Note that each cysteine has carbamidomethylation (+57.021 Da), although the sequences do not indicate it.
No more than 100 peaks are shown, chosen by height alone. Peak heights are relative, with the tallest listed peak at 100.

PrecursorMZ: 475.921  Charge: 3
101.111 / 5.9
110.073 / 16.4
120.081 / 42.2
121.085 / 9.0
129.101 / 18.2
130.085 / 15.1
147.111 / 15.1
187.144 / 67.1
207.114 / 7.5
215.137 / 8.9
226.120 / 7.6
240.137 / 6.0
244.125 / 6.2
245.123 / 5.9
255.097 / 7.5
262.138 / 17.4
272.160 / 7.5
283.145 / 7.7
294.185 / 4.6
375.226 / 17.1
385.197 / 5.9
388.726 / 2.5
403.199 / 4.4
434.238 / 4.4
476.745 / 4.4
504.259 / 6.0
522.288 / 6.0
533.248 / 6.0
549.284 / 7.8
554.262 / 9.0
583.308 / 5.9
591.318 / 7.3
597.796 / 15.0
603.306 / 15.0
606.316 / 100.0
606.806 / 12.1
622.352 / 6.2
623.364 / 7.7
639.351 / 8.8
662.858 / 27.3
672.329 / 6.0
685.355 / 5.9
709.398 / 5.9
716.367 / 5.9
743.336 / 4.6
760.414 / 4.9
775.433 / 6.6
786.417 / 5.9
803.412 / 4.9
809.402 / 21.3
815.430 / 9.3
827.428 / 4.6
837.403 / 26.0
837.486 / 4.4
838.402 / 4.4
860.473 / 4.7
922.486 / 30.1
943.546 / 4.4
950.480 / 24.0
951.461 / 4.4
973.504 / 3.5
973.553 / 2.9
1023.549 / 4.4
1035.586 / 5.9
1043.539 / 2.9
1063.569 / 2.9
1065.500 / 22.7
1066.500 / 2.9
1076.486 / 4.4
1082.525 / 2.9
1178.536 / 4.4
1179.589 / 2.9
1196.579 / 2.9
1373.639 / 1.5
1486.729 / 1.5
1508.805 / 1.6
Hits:
1. TLNNRFASFIDK: 99%
PTMs: none
Molecular formula: C64H100N18O19
Matched intensity: 50%
Backbone bonds with an ion: 8 of 11
Measured neutral mass: 1424.741 Da
Labelled peaks: 147.111 = y1, 262.138 = y2, 375.226 = y3, 522.288 = y4, 827.428 = y7, 549.284 = y9++, 606.316 = y10++, 662.858 = y11++, 215.137 = b2, 129.101 = y1-H2O, 130.085 = y1-NH3, 244.125 = y2-H2O, 591.318 = y5-H2O, 809.402 = y7-H2O, 597.796 = y10-NH3++, 187.144 = a2, 120.081 = immonium F, 121.085 = immonium F isotope

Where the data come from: The biological material was derived from Cyprinus carpio. Experimental condition: material: skin mucus; treatment: Ichthyophthirius multifiliis exposure by cohabitation; time: 1 day post-exposure; group: exposed 1 day. Cleavage enzyme: trypsin. MS instrument: TripleTOF 5600.